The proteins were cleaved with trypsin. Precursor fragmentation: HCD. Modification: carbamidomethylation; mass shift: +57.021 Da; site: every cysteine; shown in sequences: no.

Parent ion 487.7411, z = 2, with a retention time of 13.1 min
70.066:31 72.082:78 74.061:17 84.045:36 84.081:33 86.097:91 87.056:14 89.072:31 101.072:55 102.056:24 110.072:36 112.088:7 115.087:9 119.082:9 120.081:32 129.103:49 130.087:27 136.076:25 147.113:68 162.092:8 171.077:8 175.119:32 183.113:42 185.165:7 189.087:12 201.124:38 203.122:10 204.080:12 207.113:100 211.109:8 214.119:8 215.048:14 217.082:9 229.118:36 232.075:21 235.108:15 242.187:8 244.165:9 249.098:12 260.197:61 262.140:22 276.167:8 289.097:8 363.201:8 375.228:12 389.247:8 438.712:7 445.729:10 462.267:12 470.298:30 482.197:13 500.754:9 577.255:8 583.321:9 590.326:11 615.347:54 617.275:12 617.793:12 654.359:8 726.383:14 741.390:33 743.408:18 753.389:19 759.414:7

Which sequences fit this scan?
ACQPELTR
P(correct): 0.99

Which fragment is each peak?
175.119  y1
276.167  y2
389.247  y3
615.347  y5
743.408  y6
232.075  b2
726.383  y6-NH3
363.201  y6-H2O++
204.080  a2
70.066  imm P
74.061  imm T
84.045  imm E-H2O
86.097  imm L/I
101.072  imm Q
102.056  imm E
112.088  imm R-NH3

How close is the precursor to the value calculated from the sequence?
With a calculated m/z of 487.7398, the error comes to +2.6 ppm.